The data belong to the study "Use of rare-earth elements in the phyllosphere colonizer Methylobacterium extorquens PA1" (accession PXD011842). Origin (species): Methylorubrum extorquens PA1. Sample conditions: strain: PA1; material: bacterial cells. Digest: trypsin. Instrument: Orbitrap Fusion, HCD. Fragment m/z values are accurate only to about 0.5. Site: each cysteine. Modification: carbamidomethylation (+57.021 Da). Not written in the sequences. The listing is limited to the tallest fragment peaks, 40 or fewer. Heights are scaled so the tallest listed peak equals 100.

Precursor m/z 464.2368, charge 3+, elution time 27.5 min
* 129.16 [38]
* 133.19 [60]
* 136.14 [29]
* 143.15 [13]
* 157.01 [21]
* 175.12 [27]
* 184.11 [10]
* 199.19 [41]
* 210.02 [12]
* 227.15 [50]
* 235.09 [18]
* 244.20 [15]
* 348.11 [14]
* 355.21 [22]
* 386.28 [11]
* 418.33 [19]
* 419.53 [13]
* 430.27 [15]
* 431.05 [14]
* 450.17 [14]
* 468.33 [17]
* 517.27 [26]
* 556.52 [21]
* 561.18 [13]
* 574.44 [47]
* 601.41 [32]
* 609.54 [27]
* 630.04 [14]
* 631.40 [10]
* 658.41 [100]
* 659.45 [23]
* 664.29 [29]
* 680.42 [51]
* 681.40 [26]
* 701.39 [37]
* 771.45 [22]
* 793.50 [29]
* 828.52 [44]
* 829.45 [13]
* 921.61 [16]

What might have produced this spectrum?
DQPEKIYVQDR
Est. probability: 99%

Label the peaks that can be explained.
{"Imm-Y": 136.14, "y1": 175.12, "y3^2+": 210.02, "b2-17": 227.15, "b2": 244.20, "y3": 418.33, "y4": 517.27, "y9^2+": 574.44, "y5": 680.42, "y5 M+1": 681.40, "y6": 793.50, "y7": 921.61}

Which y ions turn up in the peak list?
y1, y3, y4, y5, y6, y7 and y9.

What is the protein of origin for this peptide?
Sulfite reductase [NADPH] flavoprotein alpha-component (cysJ, A0A2N9ASB8), residues 517 to 527 (other genes whose proteins hold it: 1).

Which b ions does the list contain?
b2.